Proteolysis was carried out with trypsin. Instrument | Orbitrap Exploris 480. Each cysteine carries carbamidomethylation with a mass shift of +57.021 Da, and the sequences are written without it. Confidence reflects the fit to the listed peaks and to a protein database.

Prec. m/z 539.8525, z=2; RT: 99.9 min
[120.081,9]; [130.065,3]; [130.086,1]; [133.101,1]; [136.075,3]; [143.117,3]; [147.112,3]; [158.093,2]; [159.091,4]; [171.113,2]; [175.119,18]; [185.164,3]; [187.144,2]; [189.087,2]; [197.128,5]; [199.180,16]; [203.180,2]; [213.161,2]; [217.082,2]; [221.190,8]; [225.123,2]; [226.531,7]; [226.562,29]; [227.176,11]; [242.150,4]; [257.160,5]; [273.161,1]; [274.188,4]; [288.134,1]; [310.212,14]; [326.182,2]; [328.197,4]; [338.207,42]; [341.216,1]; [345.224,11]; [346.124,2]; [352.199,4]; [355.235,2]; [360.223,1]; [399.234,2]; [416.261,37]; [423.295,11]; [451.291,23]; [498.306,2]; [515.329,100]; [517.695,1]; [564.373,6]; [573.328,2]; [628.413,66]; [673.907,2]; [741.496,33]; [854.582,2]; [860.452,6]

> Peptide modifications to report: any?
Affirmative: cyclisation to pyroglutamate on the N-terminus.

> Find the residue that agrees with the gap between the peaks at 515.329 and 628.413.
The peaks are 113.084 apart, matching leucine or isoleucine (L/I) with residue mass 113.084.

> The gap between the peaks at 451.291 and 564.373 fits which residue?
The gap amounts to 113.082; the matching residue is leucine or isoleucine (L/I) at residue mass 113.084.

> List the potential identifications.
1. [-17.0265]-QLILIVAAVR, high, 99%

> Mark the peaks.
175.119 = y1+; 274.188 = y2+; 345.224 = y3+; 416.261 = y4+; 515.329 = y5+; 628.413 = y6+; 741.496 = y7+; 854.582 = y8+; 225.123 = b2+; 338.207 = b3+; 451.291 = b4+; 564.373 = b5+; 158.093 = y1-NH3+; 257.160 = y2-NH3+; 328.197 = y3-NH3+; 399.234 = y4-NH3+; 498.306 = y5-NH3+; 197.128 = a2+; 310.212 = a3+; 423.295 = a4+; 143.117 = VA-CO internal; 171.113 = VA internal; 185.164 = IV-CO internal; 199.180 = LI-CO internal; 213.161 = IV internal; 227.176 = LI internal; 242.150 = VAA internal; 341.216 = VAAV internal; 355.235 = IVAA internal

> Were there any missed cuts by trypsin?
None present.

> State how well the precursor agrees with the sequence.
The error is -0.5 ppm, given a calculated m/z of 539.8528.

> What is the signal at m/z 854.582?
m/z 854.582: y8+, the last 8 residues (ILIVAAVR), charge 1+.

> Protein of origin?
Methyl-accepting chemotaxis protein (Ferpe_0367, H9UAG4), residues 155 to 164.